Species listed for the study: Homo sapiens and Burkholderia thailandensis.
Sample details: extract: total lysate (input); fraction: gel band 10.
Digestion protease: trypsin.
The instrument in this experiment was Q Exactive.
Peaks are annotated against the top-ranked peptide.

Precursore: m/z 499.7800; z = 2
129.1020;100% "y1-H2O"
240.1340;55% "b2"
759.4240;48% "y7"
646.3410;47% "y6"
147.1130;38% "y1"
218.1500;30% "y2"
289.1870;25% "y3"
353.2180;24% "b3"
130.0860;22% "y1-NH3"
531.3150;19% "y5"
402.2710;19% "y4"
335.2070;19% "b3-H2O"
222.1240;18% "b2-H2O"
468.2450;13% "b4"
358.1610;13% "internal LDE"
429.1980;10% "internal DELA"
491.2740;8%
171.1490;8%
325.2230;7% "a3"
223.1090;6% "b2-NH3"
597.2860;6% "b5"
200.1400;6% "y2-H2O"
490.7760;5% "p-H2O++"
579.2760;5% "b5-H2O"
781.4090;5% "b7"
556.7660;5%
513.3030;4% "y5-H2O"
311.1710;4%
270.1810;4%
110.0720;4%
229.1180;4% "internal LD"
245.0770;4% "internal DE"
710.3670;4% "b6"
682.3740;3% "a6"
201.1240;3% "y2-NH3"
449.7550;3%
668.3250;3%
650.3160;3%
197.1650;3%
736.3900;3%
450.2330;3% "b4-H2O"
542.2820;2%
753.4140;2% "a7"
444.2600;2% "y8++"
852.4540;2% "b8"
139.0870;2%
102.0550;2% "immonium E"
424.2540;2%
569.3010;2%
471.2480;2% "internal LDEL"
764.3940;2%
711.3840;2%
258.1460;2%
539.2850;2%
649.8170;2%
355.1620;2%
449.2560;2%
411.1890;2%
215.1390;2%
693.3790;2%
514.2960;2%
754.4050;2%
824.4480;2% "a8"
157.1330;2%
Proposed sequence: [-17.0265]-QKLDELAAK
Match confidence: very high
Intensity explained: 87%; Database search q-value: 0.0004; Taxon: Burkholderia thailandensis; Stretches of unproven order: none